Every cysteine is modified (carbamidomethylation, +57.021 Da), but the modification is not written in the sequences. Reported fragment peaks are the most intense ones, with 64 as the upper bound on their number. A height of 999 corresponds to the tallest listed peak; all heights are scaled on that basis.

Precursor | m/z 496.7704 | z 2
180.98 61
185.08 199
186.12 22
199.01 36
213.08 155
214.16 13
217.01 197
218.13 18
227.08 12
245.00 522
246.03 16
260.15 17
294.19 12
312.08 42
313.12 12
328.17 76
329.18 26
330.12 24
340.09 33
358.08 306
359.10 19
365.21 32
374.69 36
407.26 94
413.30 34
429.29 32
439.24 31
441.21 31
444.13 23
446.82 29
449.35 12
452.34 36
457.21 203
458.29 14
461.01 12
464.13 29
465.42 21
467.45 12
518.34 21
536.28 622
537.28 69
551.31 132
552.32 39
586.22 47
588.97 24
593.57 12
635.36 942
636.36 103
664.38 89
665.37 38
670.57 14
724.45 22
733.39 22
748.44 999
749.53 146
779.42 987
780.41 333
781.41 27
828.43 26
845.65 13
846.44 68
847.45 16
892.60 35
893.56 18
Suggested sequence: DELVEFLK
Confidence: 0.99
Competing matches: none found
Calculated monoisotopic mass: 991.5226 Da | Precursor mass error: +3.7 ppm | Matched intensity: 61% | Protein: ABC transporter ATP binding protein (mhp611, Q5ZZU6) | Residues: 95-102 | Organism: Mesomycoplasma hyopneumoniae | Measured neutral mass: 991.526 Da | Residues whose order the peaks leave open: D1-E2
Peak labels: 217.01 (a2); 245.00 (b2); 260.15 (y2); 340.09 (b3-H2O); 358.08 (b3); 359.10 (b3 isotope); 374.69 (y6++); 407.26 (y3); 457.21 (b4); 458.29 (b4 isotope); 518.34 (y4-H2O); 536.28 (y4); 537.28 (y4 isotope); 586.22 (b5); 635.36 (y5); 636.36 (y5 isotope); 733.39 (b6); 748.44 (y6); 749.53 (y6 isotope); 828.43 (b7-H2O); 846.44 (b7); 847.45 (b7 isotope)

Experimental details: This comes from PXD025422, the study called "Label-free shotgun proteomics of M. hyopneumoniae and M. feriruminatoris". Organisms in this study: Mesomycoplasma hyopneumoniae 232 and Mycoplasma feriruminatoris. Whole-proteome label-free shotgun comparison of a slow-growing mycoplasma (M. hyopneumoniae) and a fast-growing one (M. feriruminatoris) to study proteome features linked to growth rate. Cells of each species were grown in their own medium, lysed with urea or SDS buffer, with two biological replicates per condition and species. Washed cell pellets lysed in urea or SDS (FASP) buffer, reduced, alkylated, digested with Lys-C then trypsin, C18 desalted; nanoLC C18 120 min gradient on LTQ-Orbitrap Velos Pro, positive DDA top-20 CID. The peptides result from digestion with trypsin. Spectra from LTQ Orbitrap Velos, fragmentation method CID. The fragment scans are low resolution (about ±0.5 m/z).